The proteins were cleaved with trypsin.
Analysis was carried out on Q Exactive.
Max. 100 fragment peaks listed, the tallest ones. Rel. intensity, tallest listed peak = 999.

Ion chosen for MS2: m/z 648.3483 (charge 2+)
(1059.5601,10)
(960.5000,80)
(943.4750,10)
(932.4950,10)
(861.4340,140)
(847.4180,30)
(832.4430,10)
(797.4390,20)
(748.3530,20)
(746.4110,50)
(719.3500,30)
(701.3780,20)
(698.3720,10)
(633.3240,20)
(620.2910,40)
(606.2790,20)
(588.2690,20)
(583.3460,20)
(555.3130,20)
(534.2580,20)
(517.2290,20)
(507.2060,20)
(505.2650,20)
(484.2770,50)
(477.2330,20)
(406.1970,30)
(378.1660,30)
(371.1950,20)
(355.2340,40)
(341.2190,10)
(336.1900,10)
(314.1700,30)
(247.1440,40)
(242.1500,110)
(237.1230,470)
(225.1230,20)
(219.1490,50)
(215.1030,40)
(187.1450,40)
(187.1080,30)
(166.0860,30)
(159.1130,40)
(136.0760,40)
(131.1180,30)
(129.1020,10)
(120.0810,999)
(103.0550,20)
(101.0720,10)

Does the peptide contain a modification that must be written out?
No modification to report.

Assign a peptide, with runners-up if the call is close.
{"LQLEYVDVVFA": 0.99}

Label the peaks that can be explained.
| m/z | ion |
|---|---|
| 101.0720 | imm Q |
| 120.0810 | imm F |
| 136.0760 | imm Y |
| 187.1080 | internal VD-CO |
| 215.1030 | internal VD |
| 219.1490 | internal VF-CO |
| 225.1230 | b2-NH3 |
| 237.1230 | y2 |
| 242.1500 | b2 |
| 247.1440 | internal VF |
| 314.1700 | internal VDV |
| 336.1900 | y3 |
| 355.2340 | b3 |
| 371.1950 | internal QLE |
| 378.1660 | internal YVD |
| 406.1970 | internal LEY |
| 477.2330 | internal YVDV |
| 484.2770 | b4 |
| 505.2650 | internal LEYV |
| 507.2060 | internal EYVD |
| 534.2580 | internal QLEY |
| 746.4110 | b6 |
| 861.4340 | b7 |
| 943.4750 | b8-NH3 |
| 960.5000 | b8 |
| 1059.5601 | b9 |

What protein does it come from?
Voltage-gated potassium channel subunit beta-1 (Kcnab1, P63143), residues 181 to 191; it is shared, with other genes numbering 1.